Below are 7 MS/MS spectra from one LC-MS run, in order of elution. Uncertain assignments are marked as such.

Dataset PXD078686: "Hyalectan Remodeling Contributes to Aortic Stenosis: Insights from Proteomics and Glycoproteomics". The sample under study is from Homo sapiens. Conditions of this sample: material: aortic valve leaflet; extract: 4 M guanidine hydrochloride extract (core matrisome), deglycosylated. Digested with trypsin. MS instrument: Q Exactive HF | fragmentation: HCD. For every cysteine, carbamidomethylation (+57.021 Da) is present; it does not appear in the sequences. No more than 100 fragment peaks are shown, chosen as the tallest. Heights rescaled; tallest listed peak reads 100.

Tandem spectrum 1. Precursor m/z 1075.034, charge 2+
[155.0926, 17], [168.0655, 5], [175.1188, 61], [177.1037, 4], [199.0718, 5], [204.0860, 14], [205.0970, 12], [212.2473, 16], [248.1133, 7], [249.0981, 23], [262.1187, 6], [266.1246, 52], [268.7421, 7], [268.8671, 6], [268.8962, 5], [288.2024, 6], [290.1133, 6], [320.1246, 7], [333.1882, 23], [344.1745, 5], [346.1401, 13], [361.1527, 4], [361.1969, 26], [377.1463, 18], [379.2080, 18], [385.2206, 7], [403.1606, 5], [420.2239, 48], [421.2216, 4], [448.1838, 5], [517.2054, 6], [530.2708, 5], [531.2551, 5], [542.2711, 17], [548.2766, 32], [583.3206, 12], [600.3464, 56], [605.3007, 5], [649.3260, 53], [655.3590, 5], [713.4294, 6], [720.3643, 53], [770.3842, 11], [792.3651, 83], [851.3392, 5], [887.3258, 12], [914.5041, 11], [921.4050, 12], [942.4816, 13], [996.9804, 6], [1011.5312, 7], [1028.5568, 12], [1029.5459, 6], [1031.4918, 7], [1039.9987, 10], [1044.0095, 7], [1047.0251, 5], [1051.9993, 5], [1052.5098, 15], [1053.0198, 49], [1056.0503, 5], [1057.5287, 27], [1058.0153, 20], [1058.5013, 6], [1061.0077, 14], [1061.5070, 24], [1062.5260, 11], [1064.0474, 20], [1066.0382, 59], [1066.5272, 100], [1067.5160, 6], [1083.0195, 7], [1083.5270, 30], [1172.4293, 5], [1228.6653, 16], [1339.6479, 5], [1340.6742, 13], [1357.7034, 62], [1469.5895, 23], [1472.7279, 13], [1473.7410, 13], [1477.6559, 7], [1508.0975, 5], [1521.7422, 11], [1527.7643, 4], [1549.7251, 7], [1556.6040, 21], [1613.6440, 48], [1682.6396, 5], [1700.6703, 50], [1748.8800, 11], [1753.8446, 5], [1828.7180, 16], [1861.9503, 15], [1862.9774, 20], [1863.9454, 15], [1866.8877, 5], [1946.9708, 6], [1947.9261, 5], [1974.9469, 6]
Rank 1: HQLYIDETVNSNIPTNLR plus a sodium ion in place of a proton (+21.982 Da), site not determined
Estimated probability: 90%
Explained peaks:
175.12 → y1
248.11 → b2-H2O
249.10 → b2-NH3
266.12 → b2
288.20 → y2
361.20 → b3-H2O
379.21 → b3
385.22 → y3-NH3
542.27 → b4
583.32 → y5-NH3
600.35 → y5
655.36 → b5
713.43 → y6
792.37 → b6
914.50 → y8
921.41 → b7
942.48 → y16^2
1028.56 → y9
1066.04 → precursor-H2O^2
1066.53 → precursor-NH3^2
1228.67 → y11
1340.67 → y12-NH3
1357.70 → y12
1549.73 → b13
1753.84 → y15-NH3
1974.95 → b17

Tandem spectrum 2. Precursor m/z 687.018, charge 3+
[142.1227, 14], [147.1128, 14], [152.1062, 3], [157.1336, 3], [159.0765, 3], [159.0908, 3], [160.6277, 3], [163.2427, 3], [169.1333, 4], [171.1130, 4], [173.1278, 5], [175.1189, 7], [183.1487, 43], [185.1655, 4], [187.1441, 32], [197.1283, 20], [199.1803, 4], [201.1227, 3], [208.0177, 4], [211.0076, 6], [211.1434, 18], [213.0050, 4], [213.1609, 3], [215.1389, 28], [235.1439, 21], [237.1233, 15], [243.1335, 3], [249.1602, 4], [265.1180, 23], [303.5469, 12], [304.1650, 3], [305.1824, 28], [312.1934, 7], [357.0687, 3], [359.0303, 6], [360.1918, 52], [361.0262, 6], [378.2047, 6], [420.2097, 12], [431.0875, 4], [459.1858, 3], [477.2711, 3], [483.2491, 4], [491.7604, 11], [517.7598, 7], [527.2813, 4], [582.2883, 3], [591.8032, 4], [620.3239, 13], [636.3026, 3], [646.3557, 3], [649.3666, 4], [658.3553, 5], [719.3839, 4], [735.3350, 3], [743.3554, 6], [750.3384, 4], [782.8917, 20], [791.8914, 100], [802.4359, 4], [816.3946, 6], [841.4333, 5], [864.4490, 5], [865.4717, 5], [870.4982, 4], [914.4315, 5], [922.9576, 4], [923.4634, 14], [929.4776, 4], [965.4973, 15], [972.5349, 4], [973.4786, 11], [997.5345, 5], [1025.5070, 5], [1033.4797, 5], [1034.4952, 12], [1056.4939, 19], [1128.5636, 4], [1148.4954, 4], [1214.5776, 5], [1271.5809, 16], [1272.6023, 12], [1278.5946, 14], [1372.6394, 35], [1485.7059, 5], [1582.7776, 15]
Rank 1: no confident match

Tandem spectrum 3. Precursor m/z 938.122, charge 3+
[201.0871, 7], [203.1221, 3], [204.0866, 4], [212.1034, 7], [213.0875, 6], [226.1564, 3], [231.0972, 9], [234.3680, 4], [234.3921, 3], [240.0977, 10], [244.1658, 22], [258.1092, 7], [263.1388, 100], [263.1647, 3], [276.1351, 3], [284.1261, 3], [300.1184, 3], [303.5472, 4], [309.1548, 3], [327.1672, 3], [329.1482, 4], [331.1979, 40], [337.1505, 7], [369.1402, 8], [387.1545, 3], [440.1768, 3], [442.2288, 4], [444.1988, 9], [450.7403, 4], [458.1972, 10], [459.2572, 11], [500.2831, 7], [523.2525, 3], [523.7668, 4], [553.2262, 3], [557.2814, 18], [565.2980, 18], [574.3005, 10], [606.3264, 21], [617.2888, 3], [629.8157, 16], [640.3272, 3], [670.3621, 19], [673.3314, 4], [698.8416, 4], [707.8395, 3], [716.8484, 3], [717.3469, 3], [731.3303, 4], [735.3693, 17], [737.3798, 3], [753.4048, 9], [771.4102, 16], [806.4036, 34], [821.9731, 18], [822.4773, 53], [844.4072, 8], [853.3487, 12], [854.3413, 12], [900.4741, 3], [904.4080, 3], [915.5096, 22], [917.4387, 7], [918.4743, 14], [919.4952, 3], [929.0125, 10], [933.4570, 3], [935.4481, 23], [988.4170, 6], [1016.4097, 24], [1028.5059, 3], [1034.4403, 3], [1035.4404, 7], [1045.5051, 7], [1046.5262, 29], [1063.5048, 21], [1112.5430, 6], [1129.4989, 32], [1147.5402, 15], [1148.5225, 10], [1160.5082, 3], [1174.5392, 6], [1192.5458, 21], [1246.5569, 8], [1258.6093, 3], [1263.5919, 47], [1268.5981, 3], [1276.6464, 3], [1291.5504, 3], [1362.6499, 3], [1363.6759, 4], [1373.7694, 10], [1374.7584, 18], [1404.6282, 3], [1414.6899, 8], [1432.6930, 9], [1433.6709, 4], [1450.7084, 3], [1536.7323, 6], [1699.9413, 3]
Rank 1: LPTQNITFQTESSVAEQEAEFQSPK via the M+3 peak
Estimated probability: 50%
Lower-ranked matches: LPTQN[Deamidated]ITFQTESSVAEQEAEFQSPK via the M+2 peak - 25%; LPTQNITFQ[Deamidated]TESSVAEQEAEFQSPK via the M+2 peak - 15%; LPTQ[Deamidated]NITFQTESSVAEQEAEFQSPK via the M+2 peak - 5%
Deamidation and a 13C precursor both add about 1 Da.
Explained peaks under the best match:
226.16 → y2-H2O
244.17 → y2
309.15 → PTQ-H2O internal
327.17 → PTQ internal
329.15 → AEQ internal
331.20 → y3
369.14 → EQE-H2O internal
387.15 → EQE internal
442.23 → y4-NH3
459.26 → y4
523.25 → y9-H2O^2
606.33 → y5
735.37 → y6
806.40 → y7
917.44 → y8-H2O
935.45 → y8
1045.51 → y9-H2O
1063.50 → y9
1174.54 → y10-H2O
1192.55 → y10
1246.56 → y11-NH3
1263.59 → y11
1362.65 → y12
1536.73 → y14

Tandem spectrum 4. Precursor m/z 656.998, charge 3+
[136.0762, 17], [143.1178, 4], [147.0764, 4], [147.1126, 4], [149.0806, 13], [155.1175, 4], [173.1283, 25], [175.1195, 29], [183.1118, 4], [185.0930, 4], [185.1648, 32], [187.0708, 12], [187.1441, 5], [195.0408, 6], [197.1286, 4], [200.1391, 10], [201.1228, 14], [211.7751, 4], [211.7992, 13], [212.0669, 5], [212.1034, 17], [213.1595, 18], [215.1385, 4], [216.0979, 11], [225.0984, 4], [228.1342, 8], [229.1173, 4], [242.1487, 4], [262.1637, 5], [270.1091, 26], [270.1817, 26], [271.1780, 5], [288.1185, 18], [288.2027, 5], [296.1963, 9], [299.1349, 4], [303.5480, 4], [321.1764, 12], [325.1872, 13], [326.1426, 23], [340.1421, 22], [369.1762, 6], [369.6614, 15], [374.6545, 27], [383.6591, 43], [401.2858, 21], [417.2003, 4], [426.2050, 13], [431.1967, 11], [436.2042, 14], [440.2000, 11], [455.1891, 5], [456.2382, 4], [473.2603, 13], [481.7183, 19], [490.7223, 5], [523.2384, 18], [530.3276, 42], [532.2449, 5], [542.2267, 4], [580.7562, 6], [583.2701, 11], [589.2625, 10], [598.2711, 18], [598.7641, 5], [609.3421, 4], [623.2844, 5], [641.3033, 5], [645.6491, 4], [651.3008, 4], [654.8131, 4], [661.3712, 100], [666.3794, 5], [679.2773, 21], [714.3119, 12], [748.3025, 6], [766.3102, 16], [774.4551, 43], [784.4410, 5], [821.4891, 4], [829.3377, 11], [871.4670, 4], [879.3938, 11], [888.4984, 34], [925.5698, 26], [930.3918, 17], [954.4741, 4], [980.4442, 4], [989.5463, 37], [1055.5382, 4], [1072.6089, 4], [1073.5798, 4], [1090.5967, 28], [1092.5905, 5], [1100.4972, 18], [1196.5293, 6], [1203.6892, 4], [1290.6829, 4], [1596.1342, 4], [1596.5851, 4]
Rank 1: N[Ammonia-loss]NKDSHSLTTNIMEILR
Estimated probability: 35%
Lower-ranked matches: NN[Ammonia-loss]KDSHSLTTNIMEILR - 35%; something else - 30%
The peaks do not settle the modification site.
Explained peaks under the best match:
173.13 → SL-CO internal
175.12 → y1
183.11 → SL-H2O internal
187.14 → LT-CO internal
195.04 → b2-NH3
197.13 → LT-H2O internal
200.14 → NI-CO internal
201.12 → SL internal
212.07 → b2
215.14 → LT internal
216.10 → TN internal
225.10 → SH internal
228.13 → NI internal
271.18 → y2-NH3
288.20 → y2
340.14 → b6^2
374.65 → b7-H2O^2
383.66 → b7^2
401.29 → y3
431.20 → b8-H2O^2
440.20 → b8^2
455.19 → b4
481.72 → b9-H2O^2
490.72 → b9^2
530.33 → y4
532.24 → b10-H2O^2
542.23 → b5
589.26 → b11-H2O^2
598.27 → b11^2
654.81 → b12^2
661.37 → y5
679.28 → b6
748.30 → b7-H2O
766.31 → b7
774.46 → y6
871.47 → y7-NH3
879.39 → b8
888.50 → y7
980.44 → b9
989.55 → y8
1073.58 → y9-NH3
1090.60 → y9
1203.69 → y10

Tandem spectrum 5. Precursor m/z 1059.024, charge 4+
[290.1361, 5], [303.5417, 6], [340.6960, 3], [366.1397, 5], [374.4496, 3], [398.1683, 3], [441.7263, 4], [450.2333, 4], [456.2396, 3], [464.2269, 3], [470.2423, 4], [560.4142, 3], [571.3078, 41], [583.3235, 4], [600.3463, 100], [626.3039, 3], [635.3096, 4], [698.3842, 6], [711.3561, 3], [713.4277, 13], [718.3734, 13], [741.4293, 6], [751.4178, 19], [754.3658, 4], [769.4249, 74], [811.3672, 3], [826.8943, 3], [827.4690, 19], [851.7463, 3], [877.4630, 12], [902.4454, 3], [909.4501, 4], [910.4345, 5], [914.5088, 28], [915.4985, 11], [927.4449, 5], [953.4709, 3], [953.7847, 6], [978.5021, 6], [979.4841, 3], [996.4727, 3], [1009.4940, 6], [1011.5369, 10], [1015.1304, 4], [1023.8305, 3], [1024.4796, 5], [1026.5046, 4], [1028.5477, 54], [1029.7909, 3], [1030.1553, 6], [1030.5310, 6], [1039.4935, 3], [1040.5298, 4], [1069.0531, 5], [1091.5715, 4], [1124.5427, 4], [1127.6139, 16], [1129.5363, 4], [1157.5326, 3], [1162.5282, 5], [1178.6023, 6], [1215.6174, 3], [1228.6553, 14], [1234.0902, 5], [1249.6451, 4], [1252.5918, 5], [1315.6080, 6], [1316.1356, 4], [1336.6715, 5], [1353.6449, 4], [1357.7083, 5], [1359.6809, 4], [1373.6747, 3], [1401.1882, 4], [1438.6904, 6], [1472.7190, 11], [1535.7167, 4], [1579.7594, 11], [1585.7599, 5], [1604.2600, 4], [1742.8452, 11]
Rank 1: QVKDNENVVNEYSSELEKHQ[Deamidated]LYIDETVNSNIPTNLR
Estimated probability: 55%
Lower-ranked matches: QVKDNENVVNEYSSELEKHQLYIDETVNSNIPTNLR via the M+1 peak - 25%; something else - 20%
Deamidation and a 13C precursor both add about 1 Da.
Explained peaks under the best match:
464.23 → b8^2
583.32 → y5-NH3
600.35 → y5
626.30 → b11-H2O^2
635.31 → b11^2
713.43 → y6
811.37 → b7-NH3
827.47 → y7
909.45 → b8-H2O
910.43 → b8-NH3
914.51 → y8
927.44 → b8
1009.49 → b9-NH3
1011.54 → y9-NH3
1026.50 → b9
1028.55 → y9
1127.61 → y10
1228.66 → y11
1234.09 → b21-H2O^2
1249.65 → y21^2
1252.59 → b11-NH3
1315.61 → b22-H2O^2
1316.14 → b22-NH3^2
1353.64 → b35^3
1357.71 → y12
1401.19 → y24^2
1438.69 → b24^2
1472.72 → y13
1604.26 → y27^2

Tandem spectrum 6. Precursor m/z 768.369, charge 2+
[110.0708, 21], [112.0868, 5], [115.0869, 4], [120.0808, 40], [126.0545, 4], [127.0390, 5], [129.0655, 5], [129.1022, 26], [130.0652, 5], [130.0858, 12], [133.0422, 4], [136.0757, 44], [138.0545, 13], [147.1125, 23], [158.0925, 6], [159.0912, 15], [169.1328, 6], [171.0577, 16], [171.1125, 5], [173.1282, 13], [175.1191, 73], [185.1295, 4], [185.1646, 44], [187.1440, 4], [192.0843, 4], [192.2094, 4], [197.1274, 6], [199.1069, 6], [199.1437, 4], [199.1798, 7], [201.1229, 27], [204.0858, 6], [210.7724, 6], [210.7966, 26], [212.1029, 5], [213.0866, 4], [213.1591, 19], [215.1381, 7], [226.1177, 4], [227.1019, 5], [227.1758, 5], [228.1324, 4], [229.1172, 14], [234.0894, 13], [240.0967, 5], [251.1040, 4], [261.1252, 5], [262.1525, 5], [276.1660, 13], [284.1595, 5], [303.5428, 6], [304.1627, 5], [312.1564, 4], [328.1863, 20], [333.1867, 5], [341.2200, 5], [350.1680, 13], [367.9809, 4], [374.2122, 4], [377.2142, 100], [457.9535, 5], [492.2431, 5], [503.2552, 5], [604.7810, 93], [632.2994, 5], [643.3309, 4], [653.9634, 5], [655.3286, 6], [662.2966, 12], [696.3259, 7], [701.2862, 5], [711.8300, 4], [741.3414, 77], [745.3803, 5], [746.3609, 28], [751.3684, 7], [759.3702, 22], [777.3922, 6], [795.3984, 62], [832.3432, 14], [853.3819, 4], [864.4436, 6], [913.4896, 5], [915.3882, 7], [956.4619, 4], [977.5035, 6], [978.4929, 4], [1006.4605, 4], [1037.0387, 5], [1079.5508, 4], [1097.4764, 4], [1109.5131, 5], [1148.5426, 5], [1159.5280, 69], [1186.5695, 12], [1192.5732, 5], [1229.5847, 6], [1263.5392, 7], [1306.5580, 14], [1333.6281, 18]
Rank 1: LVDYLDVGFDTTR and a sodium ion in place of a proton (+21.982 Da), position not fixed by the fragments
Estimated probability: 90%
Explained peaks:
112.09 → imm R-NH3
120.08 → imm F
136.08 → imm Y
158.09 → y1-NH3
175.12 → y1
185.16 → a2
201.12 → LD-CO internal
213.16 → b2
229.12 → LD internal
276.17 → y2
304.16 → VGF internal
328.19 → LDV internal
350.17 → b3
377.21 → y3
492.24 → y4
503.26 → y9-H2O^2
662.30 → y11^2
696.33 → y6
711.83 → y12^2
741.34 → b6
759.37 → precursor-H2O^2
777.39 → y7-H2O
795.40 → y7
1159.53 → b10
1186.57 → y10
1306.56 → y11-NH3

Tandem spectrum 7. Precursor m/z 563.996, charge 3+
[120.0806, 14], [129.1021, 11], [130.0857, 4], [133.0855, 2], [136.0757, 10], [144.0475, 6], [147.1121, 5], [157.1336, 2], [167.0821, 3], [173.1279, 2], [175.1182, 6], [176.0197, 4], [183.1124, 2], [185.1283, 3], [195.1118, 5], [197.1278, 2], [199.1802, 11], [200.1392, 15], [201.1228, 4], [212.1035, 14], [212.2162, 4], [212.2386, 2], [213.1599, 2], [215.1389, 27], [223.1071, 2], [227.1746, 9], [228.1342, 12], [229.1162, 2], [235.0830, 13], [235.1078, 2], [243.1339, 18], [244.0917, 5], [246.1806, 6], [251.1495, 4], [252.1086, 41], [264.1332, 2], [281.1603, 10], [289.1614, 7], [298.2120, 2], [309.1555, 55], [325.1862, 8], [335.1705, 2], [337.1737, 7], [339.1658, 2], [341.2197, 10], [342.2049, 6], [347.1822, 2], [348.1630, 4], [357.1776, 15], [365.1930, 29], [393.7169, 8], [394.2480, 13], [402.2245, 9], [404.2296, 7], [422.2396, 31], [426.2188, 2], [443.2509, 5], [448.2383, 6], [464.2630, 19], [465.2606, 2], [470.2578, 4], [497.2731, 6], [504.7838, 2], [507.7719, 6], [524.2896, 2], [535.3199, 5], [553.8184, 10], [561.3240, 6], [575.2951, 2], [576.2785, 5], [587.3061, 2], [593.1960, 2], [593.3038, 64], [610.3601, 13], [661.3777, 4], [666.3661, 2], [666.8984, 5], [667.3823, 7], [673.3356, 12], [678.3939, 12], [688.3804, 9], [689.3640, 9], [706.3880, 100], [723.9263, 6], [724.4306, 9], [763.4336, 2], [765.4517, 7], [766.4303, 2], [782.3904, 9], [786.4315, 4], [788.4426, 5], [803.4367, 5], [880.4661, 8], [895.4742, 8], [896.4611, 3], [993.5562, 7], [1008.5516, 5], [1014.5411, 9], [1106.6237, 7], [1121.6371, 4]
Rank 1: no peptide assigned